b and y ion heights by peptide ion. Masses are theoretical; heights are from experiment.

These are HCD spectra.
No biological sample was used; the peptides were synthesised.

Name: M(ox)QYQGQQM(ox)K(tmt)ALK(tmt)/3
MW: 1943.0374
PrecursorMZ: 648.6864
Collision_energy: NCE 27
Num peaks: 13
276.101 80 b2
376.276 23 y1
439.165 38 b3
459.331 25 y4 2+
489.360 21 y2
532.849 19 y5 2+
560.397 19 y3
567.223 15 b4
596.878 24 y6 2+
660.907 11 y7 2+
689.418 100 y8 2+
753.447 57 y9 2+
834.979 67 y10 2+

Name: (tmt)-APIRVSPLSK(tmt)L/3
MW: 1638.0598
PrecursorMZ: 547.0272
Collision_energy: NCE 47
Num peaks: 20
301.207 100 b1
334.226 25 b4 2+
383.760 3 b5 2+
393.768 3 y5 2+
398.260 16 b2
427.276 5 b6 2+
489.360 15 y2
511.344 24 b3
532.345 3 b8 2+
564.869 2 y8 2+
575.861 3 b9 2+
576.392 42 y3
667.445 3 b4
669.937 7 y10 2+
689.476 13 y4
786.529 22 y5
853.546 1 b6
873.561 11 y6
972.629 3 y7
1150.715 3 b9

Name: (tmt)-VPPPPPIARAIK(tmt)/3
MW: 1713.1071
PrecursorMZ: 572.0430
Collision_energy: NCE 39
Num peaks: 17
329.239 100 b1
376.276 9 y1
394.271 2 y5 2+
426.291 6 b2
489.360 3 y2
499.340 6 y7 2+
523.344 2 b3
547.866 27 y8 2+
560.397 6 y3
577.866 1 b9 2+
596.392 87 y9 2+
644.919 69 y10 2+
693.445 59 y11 2+
997.672 2 y7
1094.725 6 y8
1191.777 12 y9
1288.830 3 y10

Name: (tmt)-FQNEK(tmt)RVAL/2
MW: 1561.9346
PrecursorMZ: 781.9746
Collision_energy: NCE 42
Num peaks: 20
132.102 4 y1
203.139 4 y2
377.239 100 b1
408.287 31 y5 2+
458.309 28 y4
472.808 6 y6 2+
505.297 68 b2
529.830 5 y7 2+
553.324 17 b5 2+
593.859 9 y8 2+
619.340 51 b3
631.375 58 b6 2+
680.909 19 b7 2+
716.427 24 b8 2+
748.383 74 b4
815.566 74 y5
944.609 11 y6
1058.652 18 y7
1186.711 35 y8
1360.810 4 b7

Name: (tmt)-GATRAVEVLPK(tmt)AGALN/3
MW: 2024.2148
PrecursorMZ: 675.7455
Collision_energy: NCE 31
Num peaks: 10
133.061 1 y1
246.145 1 y2
308.192 1 b4 2+
450.279 1 y7 2+
457.766 6 b7 2+
507.301 3 b8 2+
563.843 6 b9 2+
670.411 100 y11 2+
890.546 1 b14 2+
899.551 3 y7